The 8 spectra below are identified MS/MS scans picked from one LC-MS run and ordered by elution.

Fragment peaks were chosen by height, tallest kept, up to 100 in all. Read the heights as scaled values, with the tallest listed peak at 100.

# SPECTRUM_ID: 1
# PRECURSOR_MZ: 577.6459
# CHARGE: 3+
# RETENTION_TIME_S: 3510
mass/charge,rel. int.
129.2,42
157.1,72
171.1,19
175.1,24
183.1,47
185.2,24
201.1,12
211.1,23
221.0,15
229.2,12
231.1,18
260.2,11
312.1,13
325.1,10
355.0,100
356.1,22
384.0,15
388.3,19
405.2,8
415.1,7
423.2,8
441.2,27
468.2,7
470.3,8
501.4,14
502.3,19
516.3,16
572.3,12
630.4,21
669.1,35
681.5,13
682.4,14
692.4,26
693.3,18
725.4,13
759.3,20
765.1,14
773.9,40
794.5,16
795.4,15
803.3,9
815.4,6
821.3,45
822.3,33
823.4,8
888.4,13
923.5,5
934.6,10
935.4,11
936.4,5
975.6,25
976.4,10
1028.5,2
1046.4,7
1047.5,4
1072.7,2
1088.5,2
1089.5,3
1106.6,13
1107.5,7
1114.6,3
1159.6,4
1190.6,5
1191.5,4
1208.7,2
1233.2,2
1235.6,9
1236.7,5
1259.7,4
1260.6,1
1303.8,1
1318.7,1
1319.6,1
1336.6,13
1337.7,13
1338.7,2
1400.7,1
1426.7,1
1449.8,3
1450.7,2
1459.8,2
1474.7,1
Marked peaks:
260.2 → y2 +IK
388.3 → y3 +K
501.4 → y4 +I
630.4 → y5 +E
759.3 → y6 +E
888.4 → y7 +E
975.6 → y8 +S
1106.6 → y9 +M
1235.6 → y10 +E
1336.6 → y11 +T
669.1 → y11 2+
1449.8 → y12 +L
725.4 → y12 2+
773.9 → y13 2+ +P
516.3 → y13 3+
185.2 → b2 +AL
129.2 → y1-H2O
1088.5 → y9-H2O
1089.5 → y9-NH3
765.1 → y13-H2O 2+
157.1 → a2
976.4 → y8 M+1
1107.5 → y9 M+1
1236.7 → y10 M+1
1337.7 → y11 M+1
1450.7 → y12 M+1
Call: ALPLTEMSEEEIKIK (prob. 99%)
Bonds covered: 12 of 14
Order taken from the database: A1-L2, I14-K15

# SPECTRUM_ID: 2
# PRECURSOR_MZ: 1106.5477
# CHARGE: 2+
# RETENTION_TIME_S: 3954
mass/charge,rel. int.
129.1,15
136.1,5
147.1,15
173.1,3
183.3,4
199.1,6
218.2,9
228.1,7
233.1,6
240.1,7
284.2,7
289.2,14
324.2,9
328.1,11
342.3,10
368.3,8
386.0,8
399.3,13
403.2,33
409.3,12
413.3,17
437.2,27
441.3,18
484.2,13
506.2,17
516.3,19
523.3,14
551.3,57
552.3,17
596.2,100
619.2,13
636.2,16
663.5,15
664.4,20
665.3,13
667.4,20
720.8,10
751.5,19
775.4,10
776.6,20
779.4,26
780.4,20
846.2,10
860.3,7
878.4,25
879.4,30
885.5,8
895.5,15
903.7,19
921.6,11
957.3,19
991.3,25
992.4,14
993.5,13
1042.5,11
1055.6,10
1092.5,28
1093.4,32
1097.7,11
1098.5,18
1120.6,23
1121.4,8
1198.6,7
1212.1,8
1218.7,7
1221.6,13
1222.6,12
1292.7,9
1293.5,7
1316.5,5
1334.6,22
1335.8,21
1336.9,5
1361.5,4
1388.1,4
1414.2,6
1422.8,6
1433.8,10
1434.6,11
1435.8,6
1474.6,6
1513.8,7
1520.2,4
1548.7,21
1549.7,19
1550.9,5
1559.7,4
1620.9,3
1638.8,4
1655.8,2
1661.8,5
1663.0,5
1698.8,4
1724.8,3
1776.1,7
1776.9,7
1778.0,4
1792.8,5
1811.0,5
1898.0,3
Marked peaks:
147.1 → y1 +K
218.2 → y2 +A
289.2 → y3 +A
403.2 → y4 +N
516.3 → y5 +I
663.5 → y6 +F
667.4 → y12 2+
437.2 → b4
551.3 → b5 +N
664.4 → b6 +I
779.4 → b7 +D
878.4 → b8 +V
1120.6 → b10 +LE
1548.7 → b14
129.1 → y1-H2O
879.4 → y16-H2O 2+
860.3 → b8-H2O
523.3 → a5
552.3 → b5 M+1
1121.4 → b10 M+1
1549.7 → b14 M+1
Call: LGEHNIDVLEGNEQFINAAK selected as M+1 (prob. 90%)
Bonds covered: 12 of 19
Order taken from the database: L1-H4, L9-E10, G11-Q14

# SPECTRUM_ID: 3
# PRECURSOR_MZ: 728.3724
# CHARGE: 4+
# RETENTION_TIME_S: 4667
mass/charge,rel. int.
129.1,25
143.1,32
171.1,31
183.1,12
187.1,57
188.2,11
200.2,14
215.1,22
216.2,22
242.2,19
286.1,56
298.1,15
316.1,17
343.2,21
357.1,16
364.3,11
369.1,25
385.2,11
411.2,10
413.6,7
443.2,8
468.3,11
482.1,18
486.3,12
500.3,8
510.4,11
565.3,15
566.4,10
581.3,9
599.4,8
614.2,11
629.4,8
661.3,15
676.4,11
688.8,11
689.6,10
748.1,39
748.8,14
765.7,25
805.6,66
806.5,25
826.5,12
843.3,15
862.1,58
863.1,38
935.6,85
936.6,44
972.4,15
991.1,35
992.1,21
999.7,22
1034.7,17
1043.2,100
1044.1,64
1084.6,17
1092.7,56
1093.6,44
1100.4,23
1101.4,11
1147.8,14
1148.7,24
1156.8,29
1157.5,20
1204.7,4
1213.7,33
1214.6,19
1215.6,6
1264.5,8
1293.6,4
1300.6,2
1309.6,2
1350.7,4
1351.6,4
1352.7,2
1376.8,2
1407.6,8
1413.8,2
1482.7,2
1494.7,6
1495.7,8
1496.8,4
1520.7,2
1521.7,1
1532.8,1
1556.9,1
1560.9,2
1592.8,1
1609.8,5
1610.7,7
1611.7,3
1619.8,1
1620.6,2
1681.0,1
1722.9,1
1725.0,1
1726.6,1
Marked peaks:
565.3 → y4
843.3 → y6 +YD
972.4 → y7 +E
1100.4 → y8 +Q
1213.7 → y9 +L
1350.7 → y10 +H
1407.6 → y11 +G
1494.7 → y12 +S
748.1 → y12 2+
1609.8 → y13 +D
805.6 → y13 2+
1722.9 → y14 +I
862.1 → y14 2+
935.6 → y15 2+ +F
999.7 → y16 2+ +Q
1043.2 → y17 2+ +S
1092.7 → y18 2+ +V
1156.8 → y19 2+ +Q
171.1 → b2 +VA
286.1 → b3 +D
385.2 → b4 +V
486.3 → b5 +T
599.4 → b6 +L
364.3 → b7 2+ +Q
826.5 → b8 +V
1560.9 → b15
1034.7 → b19 2+
129.1 → y1-H2O
468.3 → b5-H2O
581.3 → b6-H2O
143.1 → a2
357.1 → a4
1101.4 → y8 M+1
1214.6 → y9 M+1
1351.6 → y10 M+1
Call: VADVTLQVSQFIDSGHLQEYDRVYK (prob. 99%)
Bonds covered: 19 of 24
Order taken from the database: V1-A2, Y20-D21, R22-K25

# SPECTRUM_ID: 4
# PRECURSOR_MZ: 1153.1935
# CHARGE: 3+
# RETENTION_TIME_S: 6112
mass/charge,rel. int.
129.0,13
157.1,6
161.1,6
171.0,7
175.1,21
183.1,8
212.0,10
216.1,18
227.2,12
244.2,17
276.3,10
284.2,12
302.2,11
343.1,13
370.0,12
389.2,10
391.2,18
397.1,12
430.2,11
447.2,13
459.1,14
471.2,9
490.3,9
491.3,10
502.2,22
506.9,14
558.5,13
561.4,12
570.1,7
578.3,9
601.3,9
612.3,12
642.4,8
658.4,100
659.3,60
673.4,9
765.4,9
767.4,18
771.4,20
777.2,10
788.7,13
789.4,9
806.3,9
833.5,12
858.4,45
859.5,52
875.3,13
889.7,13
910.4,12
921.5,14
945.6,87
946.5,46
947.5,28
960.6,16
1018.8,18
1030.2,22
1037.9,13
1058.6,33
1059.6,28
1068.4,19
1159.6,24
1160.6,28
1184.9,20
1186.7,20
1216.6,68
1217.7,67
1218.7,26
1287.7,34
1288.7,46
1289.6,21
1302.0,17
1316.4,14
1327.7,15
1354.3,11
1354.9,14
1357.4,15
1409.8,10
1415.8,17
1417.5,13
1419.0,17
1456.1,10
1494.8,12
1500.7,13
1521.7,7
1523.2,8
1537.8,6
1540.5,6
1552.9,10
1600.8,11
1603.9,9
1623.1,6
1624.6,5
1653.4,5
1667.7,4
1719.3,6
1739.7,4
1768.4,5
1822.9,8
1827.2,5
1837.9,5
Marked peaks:
175.1 → y1 +R
276.3 → y2 +T
389.2 → y3 +L
561.4 → y5 +TA
658.4 → y6 +P
771.4 → y7 +I
858.4 → y8 +S
945.6 → y9 +S
1058.6 → y10 +L
1159.6 → y11 +T
1216.6 → y12 +G
1287.7 → y13 +A
1415.8 → y14 +Q
1603.9 → y16 +TS
447.2 → b4
578.3 → b5 +M
806.3 → b7 +LD
1068.4 → b9 +DF
157.1 → y1-H2O
1186.7 → y23-H2O 2+
946.5 → y9 M+1
1059.6 → y10 M+1
Call: SDDEMLDDFFHDQSTATSQAGTLSSIPTALTR (prob. 99%)
Bonds covered: 18 of 31
Order taken from the database: S1-E4, L6-D7, D8-F9, F10-A16, T17-S18, T28-A29

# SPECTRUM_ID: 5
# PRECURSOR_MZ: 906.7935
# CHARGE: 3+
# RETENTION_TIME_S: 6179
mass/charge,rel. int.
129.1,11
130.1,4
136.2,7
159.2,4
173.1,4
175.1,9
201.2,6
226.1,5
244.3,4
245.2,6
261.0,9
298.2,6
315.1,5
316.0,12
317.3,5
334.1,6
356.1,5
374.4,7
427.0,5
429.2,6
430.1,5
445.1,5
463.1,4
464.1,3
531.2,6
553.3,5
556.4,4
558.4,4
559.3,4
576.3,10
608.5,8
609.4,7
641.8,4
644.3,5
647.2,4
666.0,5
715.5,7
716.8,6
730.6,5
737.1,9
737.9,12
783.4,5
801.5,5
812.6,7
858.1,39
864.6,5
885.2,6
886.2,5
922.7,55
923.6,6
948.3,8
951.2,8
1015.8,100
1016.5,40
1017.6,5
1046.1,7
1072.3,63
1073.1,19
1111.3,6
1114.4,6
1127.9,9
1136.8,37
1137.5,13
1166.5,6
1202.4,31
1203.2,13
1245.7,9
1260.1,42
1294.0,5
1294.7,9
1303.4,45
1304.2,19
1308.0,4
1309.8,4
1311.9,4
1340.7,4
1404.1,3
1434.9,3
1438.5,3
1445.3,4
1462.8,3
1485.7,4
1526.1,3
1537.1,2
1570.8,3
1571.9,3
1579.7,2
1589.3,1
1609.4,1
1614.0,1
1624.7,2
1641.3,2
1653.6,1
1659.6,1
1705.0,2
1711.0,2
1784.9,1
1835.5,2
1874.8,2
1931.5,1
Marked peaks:
175.1 → y1 +R
730.6 → y6
608.5 → y10 2+
737.9 → y12 2+ +EE
801.5 → y13 2+ +Q
858.1 → y14 2+ +L
922.7 → y15 2+ +E
1015.8 → y16 2+ +W
1072.3 → y17 2+ +L
1136.8 → y18 2+ +E
1202.4 → y19 2+ +M
1260.1 → y20 2+ +D
1303.4 → y21 2+ +S
201.2 → b2 +IS
316.0 → b3 +D
576.3 → b5 +ME
1245.7 → b10
1127.9 → y18-H2O 2+
298.2 → b3-H2O
429.2 → b4-H2O
558.4 → b5-H2O
1485.7 → b12-H2O
159.2 → W immonium
Call: ISDMELWELQEEERISTLLVER (prob. 99%)
Bonds covered: 13 of 21
Order taken from the database: E13-S16, T17-E21

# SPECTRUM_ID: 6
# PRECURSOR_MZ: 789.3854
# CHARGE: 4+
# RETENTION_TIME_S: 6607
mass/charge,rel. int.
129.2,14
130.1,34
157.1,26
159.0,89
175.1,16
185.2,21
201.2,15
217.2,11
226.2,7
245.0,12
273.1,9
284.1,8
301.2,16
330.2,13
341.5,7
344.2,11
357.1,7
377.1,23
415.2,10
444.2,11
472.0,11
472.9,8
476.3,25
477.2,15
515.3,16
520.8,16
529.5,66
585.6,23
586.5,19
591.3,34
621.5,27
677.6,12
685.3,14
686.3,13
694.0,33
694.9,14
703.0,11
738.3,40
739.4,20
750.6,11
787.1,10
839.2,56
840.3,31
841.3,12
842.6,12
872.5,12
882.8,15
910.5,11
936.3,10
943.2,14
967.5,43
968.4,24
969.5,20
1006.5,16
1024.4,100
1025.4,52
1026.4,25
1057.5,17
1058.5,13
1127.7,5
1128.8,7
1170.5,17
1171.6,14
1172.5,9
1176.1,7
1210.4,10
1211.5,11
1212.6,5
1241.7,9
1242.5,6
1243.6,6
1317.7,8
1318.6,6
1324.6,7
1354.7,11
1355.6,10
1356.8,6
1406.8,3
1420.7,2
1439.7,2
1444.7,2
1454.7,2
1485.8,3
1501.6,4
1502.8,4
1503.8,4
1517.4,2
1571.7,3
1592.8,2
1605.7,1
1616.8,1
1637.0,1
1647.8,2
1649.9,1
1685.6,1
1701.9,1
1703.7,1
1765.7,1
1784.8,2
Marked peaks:
175.1 → y1 +R
377.1 → y3 +AM
476.3 → y4 +V
591.3 → y5 +D
738.3 → y6 +F
839.2 → y7 +T
910.5 → y8 +A
967.5 → y9 +G
1024.4 → y10 +G
1210.4 → y11 +W
1324.6 → y12 +N
1485.8 → y26 2+
185.2 → b2 +IA
1127.7 → b10
1241.7 → b11 +N
621.5 → b11 2+
1501.6 → b13 +LF
1701.9 → b15 +SL
1006.5 → y10-H2O
1571.7 → b14-NH3
842.6 → b15-H2O 2+
157.1 → a2 or y1-H2O
1057.5 → b18-NH3 2+ or b18-H2O 2+
1354.7 → b12 or y24-H2O 2+
159.0 → W immonium
739.4 → y6 M+1
840.3 → y7 M+1
968.4 → y9 M+1
1025.4 → y10 M+1
1242.5 → b11 M+1
Call: IAPFVSHNFNNLFSLENWGGATFDVAMR (prob. 99%)
Bonds covered: 16 of 27
Order taken from the database: I1-A2, P3-N10, L12-F13, S14-L15, A26-M27

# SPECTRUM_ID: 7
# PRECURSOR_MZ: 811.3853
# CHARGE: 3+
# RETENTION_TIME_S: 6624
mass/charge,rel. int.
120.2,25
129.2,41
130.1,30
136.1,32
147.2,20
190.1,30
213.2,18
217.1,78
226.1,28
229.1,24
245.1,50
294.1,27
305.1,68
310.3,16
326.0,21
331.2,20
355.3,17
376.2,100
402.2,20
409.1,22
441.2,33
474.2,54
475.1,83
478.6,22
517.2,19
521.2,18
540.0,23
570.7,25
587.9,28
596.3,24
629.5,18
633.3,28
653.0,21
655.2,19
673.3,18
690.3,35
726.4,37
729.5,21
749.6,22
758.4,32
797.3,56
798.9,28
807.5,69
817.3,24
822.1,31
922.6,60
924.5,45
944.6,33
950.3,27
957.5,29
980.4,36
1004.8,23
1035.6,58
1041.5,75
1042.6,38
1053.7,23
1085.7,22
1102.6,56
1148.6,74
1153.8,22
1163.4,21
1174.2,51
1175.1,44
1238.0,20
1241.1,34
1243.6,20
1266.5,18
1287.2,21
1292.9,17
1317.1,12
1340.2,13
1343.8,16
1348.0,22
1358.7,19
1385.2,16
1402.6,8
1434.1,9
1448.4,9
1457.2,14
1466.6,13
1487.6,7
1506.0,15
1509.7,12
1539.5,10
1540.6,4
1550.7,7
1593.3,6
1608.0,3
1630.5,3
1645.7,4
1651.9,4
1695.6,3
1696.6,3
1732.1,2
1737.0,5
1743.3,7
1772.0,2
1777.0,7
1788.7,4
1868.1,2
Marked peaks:
147.2 → y1 +K
294.1 → y2 +F
441.2 → y3 +F
655.2 → y5 +DV
726.4 → y6 +A
797.3 → y7 +A
944.6 → y8 +F
1041.5 → y9 +P
521.2 → y9 2+
1243.6 → y11 +SD
1358.7 → y12 +D
817.3 → y14 2+ +FK
980.4 → y18 2+
1102.6 → y20 2+ +PF
229.1 → b2 +ID
326.0 → b3 +P
129.2 → y1-H2O
120.2 → F immonium
1042.6 → y9 M+1
Call: IDPFGGDPFKDSDPFAADVFFK (prob. 99%)
Bonds covered: 14 of 21
Order taken from the database: I1-D2, G5-P8, F9-K10, S12-D13, D18-V19

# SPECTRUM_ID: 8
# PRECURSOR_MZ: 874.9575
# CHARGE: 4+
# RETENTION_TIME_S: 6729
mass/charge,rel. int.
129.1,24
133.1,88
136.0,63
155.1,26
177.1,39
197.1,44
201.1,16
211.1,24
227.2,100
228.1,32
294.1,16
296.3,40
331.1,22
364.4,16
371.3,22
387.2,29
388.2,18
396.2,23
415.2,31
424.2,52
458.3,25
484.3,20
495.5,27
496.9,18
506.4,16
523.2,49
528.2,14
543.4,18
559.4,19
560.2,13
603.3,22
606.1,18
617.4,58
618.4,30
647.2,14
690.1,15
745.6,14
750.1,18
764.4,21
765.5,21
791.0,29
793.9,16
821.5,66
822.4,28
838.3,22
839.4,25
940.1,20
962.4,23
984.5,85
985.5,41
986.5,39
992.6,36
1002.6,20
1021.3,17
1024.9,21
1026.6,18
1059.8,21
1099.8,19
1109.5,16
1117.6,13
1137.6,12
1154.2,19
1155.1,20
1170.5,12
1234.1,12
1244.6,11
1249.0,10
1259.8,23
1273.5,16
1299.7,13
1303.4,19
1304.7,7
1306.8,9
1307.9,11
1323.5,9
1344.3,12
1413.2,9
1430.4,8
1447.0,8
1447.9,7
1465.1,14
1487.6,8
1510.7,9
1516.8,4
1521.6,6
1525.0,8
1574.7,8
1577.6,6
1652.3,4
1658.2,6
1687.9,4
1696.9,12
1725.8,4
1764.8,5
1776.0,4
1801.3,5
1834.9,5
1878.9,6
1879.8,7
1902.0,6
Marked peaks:
294.1 → y2 +FK
617.4 → y5 +PII
764.4 → y6 +F
821.5 → y7 +G
984.5 → y8 +Y
1002.6 → y17 2+
1154.2 → y20 2+ +SCL
992.6 → y27 3+
129.1 → b2 +AG
424.2 → b5 +VPV
523.2 → b6 +V
1026.6 → b21 2+
1430.4 → y26-H2O 2+
396.2 → a5
962.4 → b11-H2O or b20 2+
136.0 → Y immonium
618.4 → y5 M+1
822.4 → y7 M+1
985.5 → y8 M+1
Call: AGVPVVPGTDSPISCLTEAKEFSNIYGFPIIFK (prob. 99%)
Bonds covered: 11 of 32
Protein: Pyruvate carboxylase (LOC108715122, A0A1L8GCZ4)
Taxon: Xenopus laevis
Order taken from the database: A1-G2, V3-V5, P7-I13, S14-L16, T17-E21, F22-I25, P29-I31, F32-K33

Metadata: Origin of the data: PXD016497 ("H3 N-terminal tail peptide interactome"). The sample was obtained from Xenopus laevis. The digesting enzyme was trypsin. Instrument: Orbitrap Fusion, HCD. Low-resolution MS/MS; allow 0.5 m/z on fragment masses.